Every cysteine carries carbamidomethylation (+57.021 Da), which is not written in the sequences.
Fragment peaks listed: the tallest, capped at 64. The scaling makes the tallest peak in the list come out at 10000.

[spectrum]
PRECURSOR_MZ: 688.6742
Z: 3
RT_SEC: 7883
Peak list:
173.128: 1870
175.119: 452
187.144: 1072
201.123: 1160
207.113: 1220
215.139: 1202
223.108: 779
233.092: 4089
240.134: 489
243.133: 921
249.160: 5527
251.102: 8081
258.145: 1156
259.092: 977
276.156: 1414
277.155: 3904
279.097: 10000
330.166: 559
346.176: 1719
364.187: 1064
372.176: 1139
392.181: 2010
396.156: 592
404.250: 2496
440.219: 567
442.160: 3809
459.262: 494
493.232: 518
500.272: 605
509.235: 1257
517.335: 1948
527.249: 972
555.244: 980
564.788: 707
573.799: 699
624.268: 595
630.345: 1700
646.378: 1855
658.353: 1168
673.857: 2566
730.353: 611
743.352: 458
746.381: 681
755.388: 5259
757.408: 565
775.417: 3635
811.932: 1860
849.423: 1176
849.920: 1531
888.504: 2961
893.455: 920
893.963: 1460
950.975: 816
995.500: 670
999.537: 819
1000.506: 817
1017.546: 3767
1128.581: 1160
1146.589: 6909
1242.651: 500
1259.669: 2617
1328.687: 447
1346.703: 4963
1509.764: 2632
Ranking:
#1 YDYLYSIEELEEIKEK, probability 0.99
Mods: none | Chemical formula: C95H142N18O33 | Calculated mass: 2062.9987 Da | Matched intensity: 86% | Bonds covered: 14 of 15 | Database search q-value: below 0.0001 | Protein match: DUF72 domain-containing protein (aq_1408, O67407) | Location: 211-226 | Protein's organism: Aquifex aeolicus
Identified fragments: internal-SI-CO (173.128), internal-SI (201.123), internal-IE-CO (215.139), internal-IE (243.133), internal-YL-CO (249.160), a2 (251.102), y2-H2O (258.145), internal-EE (259.092), y2 (276.156), internal-YL (277.155), b2 (279.097), internal-SIE (330.166), internal-LYS-H2O (346.176), internal-LYS (364.187), internal-IEE (372.176), internal-DYL (392.181), y3 (404.250), internal-YLY (440.219), b3 (442.160), internal-YSIE (493.232), y8-H2O++ (500.272), y4 (517.335), a4 (527.249), b4 (555.244), y9-H2O++ (564.788), y9++ (573.799), y10++ (630.345), y5 (646.378), y11++ (673.857), y12-H2O++ (746.381), y12++ (755.388), y6-H2O (757.408), y6 (775.417), y13++ (811.932), y7 (888.504), y14++ (893.455), y14++ isotope (893.963), y15++ (950.975), y8-H2O (999.537), y8 (1017.546), y9-H2O (1128.581), y9 (1146.589), y10-NH3 (1242.651), y10 (1259.669), y11-H2O (1328.687), y11 (1346.703), y12 (1509.764)

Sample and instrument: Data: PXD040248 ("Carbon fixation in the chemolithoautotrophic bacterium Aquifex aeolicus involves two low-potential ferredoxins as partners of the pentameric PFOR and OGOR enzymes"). The analysed material came from Aquifex aeolicus. The sample: strain: VF5; material: cells; medium: SME mineral medium with H2/CO2 and thiosulfate; time: late exponential phase; extract: soluble fraction. Protein cleavage by trypsin. Fragment spectra were generated by HCD and measured on Q Exactive.